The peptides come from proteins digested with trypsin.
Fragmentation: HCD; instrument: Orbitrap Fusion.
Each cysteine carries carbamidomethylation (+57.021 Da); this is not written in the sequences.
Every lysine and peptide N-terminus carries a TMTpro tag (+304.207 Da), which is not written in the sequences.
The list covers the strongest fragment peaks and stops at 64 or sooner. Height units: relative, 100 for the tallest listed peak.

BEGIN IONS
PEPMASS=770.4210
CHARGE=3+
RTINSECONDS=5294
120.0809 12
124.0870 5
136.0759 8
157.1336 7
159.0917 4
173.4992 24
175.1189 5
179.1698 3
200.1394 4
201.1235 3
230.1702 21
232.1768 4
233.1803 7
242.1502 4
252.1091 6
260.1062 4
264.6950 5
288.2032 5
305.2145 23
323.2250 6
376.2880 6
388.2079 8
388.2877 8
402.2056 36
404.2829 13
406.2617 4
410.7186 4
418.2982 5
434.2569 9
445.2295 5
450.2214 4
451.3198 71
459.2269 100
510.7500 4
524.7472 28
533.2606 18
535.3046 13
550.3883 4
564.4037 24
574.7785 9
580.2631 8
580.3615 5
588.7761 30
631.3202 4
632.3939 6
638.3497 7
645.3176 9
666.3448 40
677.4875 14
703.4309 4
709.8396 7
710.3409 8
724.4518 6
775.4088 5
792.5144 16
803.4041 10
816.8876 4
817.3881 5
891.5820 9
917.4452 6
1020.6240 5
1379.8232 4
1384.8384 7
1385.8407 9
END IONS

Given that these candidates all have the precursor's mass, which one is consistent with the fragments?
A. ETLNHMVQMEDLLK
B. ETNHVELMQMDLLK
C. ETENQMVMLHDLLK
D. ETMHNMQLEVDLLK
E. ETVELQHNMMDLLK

D, peptide ETMHNMQLEVDLLK. The b and y ions that match come to 7 for A, 7 for B, 7 for C, 18 for D and 7 for E.

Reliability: confident, 99%
Peak identities: 451.3198 (y1), 564.4037 (y2), 677.4875 (y3), 792.5144 (y4), 891.5820 (y5), 1020.6240 (y6), 434.2569 (b1), 535.3046 (b2), 666.3448 (b3), 803.4041 (b4), 402.2056 (b4^2+), 917.4452 (b5), 459.2269 (b5^2+), 524.7472 (b6^2+), 588.7761 (b7^2+), 645.3176 (b8^2+), 709.8396 (b9^2+), 816.8876 (b11^2+), 450.2214 (b5-H2O^2+), 580.2631 (b7-NH3^2+), 406.2617 (a1), 638.3497 (a3), 775.4088 (a4), 242.1502 (int. QL), 252.1091 (int. HN), 260.1062 (int. MQ), 305.2145 (cleaved tag), 710.3409 (b9^2+ isotope), 817.3881 (b11^2+ isotope)